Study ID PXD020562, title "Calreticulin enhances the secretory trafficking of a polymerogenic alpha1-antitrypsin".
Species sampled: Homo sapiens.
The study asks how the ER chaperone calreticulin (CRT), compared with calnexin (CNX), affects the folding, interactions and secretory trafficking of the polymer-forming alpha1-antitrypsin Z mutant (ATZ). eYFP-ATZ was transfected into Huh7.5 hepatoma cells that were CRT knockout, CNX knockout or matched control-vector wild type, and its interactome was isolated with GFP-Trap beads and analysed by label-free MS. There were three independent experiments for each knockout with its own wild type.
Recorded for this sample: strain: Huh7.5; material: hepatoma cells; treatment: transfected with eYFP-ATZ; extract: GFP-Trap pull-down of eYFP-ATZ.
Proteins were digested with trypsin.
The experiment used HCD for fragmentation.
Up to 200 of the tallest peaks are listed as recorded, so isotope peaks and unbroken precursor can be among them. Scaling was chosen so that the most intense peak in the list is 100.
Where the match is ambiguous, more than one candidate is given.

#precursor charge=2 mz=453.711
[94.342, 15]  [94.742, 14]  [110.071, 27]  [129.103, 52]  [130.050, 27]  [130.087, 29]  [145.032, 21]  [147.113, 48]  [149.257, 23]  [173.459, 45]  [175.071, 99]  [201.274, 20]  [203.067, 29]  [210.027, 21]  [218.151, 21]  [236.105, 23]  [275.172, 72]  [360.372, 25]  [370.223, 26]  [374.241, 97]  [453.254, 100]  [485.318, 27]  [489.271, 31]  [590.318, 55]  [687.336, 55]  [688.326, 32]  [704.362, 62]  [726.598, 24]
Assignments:
- 147.113: y1 +K
- 218.151: y2 +A
- 275.172: y3 +G
- 374.241: y4 +V
- 489.271: y5 +D
- 590.318: y6 +T
- 704.362: y7 +N
- 203.067: b2 +DS
- 129.103: y1-H2O
- 130.087: y1-NH3
- 687.336: y7-NH3
- 175.071: a2
Sequences that fit:
* DSNTDVGAK | confident, 99%
Modified residues: none
Calculated mass: 905.4090 Da
Intensity explained: 58%
Source protein: Phenylalanine--tRNA ligase beta subunit (FARSB, Q9NSD9)
Position in protein: 484-492